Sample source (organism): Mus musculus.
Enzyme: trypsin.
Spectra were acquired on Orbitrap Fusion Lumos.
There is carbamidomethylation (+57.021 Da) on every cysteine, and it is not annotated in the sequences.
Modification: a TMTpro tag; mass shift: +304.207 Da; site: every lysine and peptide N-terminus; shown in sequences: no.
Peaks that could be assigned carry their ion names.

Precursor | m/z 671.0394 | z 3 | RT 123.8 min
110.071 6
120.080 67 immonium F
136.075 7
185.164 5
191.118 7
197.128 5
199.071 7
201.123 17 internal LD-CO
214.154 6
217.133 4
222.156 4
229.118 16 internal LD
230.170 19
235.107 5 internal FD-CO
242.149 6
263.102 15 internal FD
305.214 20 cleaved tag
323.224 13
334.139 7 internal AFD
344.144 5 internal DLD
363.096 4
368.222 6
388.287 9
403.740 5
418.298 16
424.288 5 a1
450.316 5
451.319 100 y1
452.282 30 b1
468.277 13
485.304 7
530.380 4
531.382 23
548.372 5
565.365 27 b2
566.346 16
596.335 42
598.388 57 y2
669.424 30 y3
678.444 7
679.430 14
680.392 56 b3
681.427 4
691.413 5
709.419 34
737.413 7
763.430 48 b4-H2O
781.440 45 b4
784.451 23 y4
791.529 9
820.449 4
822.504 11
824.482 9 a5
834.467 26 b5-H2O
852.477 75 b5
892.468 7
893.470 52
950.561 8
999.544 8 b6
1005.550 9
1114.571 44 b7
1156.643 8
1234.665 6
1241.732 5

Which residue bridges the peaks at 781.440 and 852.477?
Gap 71.037: alanine (A), residue mass 71.037.

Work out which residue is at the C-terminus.
K, that is, lysine.

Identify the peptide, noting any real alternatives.
FLDTAFDLDAFK (prob. 0.99)

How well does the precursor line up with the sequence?
Against the calculated m/z of 671.0393, the error is +0.2 ppm.

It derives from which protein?
2-oxoglutarate dehydrogenase complex component E1 (Ogdh, Q60597), residues 1009 to 1020.

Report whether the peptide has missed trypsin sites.
Missed sites: 0.